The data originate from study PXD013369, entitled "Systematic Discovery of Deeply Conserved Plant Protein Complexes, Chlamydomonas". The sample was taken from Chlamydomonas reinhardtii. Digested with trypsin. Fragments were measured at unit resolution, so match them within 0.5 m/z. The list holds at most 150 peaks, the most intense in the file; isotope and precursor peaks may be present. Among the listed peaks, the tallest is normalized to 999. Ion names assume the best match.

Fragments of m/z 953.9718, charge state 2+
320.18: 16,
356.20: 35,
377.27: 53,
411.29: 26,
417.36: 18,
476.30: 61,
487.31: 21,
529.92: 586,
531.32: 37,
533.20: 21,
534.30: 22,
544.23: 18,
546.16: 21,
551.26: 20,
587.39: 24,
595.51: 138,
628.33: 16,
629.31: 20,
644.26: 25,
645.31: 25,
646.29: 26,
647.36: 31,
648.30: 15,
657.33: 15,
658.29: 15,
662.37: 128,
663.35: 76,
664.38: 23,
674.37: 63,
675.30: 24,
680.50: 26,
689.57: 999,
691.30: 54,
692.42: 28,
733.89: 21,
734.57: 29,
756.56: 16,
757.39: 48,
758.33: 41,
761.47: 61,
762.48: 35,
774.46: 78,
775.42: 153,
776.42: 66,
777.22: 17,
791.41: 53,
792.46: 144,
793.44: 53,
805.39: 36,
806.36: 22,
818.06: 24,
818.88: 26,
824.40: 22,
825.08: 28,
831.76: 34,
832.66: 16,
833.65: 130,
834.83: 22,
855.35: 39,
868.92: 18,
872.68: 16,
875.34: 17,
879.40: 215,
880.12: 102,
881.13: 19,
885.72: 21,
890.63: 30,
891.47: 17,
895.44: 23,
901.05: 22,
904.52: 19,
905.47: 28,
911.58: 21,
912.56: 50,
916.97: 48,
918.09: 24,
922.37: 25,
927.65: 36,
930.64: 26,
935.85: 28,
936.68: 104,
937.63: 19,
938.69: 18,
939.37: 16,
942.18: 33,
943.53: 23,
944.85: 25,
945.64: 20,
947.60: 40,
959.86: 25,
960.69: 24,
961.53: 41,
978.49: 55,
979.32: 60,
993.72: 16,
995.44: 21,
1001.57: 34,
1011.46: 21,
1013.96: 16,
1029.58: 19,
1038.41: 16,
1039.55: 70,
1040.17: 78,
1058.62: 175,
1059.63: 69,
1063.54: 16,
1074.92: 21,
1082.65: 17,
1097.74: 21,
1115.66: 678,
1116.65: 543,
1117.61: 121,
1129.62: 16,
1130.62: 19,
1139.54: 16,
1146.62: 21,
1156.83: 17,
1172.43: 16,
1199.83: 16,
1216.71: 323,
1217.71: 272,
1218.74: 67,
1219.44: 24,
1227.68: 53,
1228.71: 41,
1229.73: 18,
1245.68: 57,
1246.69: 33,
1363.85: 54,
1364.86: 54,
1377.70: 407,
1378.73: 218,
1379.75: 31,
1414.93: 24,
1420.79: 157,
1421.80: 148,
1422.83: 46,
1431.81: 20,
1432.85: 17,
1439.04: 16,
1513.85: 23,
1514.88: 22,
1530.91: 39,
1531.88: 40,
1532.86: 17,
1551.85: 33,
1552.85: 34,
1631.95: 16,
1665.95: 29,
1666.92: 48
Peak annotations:
ion	m/z
y_3	377.27
y_4	476.30
y_5	662.37
y_6	761.47
y_7	890.63
y_8	947.60
y_10	1115.66
y_11	1216.71
y_12	1363.85
y_13	1420.79
y_14	1551.85
y_15	1665.95
y_15 2+	833.65
b_3	356.20
b_4	487.31
b_6	691.30
b_7	792.46
b_11	1146.62
b_12	1245.68
b_14	1530.91
y_9-NH3	1001.57
b_6-NH3	674.37
b_7-H2O	774.46
b_7-NH3	775.42
b_9-NH3	943.53
b_12-H2O	1227.68
b_14-NH3	1513.85
b_6-NH3 13C	675.30
b_6 13C	692.42
y_6 13C	762.48
b_7 13C	793.44
y_7 13C	891.47
y_10 13C	1116.65
y_11 13C	1217.71
b_12 13C	1246.69
y_12 13C	1364.86
y_13 13C	1421.80
b_14-NH3 13C	1514.88
b_14 13C	1531.88
y_14 13C	1552.85
Match: LQNMGFTPAGEVWVTTR
Estimated confidence: 99%
Mods: none | Theoretical neutral mass: 1905.9407 Da | Backbone bonds with an ion: 12 of 16 | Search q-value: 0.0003 | Source protein: Photosystem II stability/assembly factor (CHLRE_06g273700v5, A0A2K3DNI1) | Residues whose order the peaks leave open: L1-Q2, P8-A9, T15-R17